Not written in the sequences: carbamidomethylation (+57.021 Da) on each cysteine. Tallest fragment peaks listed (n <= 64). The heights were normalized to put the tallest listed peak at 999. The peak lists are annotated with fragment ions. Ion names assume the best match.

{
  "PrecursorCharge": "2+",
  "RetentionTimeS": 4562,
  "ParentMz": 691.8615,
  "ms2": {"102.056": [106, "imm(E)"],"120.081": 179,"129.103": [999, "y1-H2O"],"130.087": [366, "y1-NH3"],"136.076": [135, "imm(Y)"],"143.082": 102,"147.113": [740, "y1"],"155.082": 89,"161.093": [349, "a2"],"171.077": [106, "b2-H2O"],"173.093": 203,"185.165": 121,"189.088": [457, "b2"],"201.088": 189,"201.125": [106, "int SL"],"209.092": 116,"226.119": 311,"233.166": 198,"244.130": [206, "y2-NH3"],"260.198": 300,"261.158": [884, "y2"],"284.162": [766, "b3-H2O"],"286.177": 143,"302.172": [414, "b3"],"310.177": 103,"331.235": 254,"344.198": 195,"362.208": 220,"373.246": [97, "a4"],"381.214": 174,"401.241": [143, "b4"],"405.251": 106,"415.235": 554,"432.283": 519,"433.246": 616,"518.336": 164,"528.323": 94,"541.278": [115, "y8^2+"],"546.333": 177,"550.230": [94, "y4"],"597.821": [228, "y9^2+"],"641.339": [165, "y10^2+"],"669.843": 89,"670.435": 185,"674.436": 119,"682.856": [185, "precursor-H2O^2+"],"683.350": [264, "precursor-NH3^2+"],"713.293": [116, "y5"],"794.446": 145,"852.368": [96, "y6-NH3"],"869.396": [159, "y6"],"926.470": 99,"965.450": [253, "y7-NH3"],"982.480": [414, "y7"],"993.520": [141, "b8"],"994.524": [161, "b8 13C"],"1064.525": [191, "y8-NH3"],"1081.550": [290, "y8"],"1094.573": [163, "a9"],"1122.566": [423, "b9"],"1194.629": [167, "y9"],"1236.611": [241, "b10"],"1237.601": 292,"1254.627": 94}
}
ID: TSLVLRYCENK
Match confidence: 99%
Lower-ranked matches: none
Elemental formula: C59H99N17O19S
Theoretical neutral mass: 1381.7024 Da
Precursor error: +4.4 ppm
Intensity explained: 61%
Bond coverage: 10 of 10
From protein: Ras-related protein Rab-21 (RAB21, Q9UL25)
Protein positions: 33-43
Taxon: Homo sapiens
Observed mass: 1381.708 Da
Order not shown by the fragments: none

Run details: Sample species: Homo sapiens. Sample details: material: colorectal tissue, microdissected cells (FFPE); clinical group: cancer. Digestion: trypsin. Fragmentation by HCD.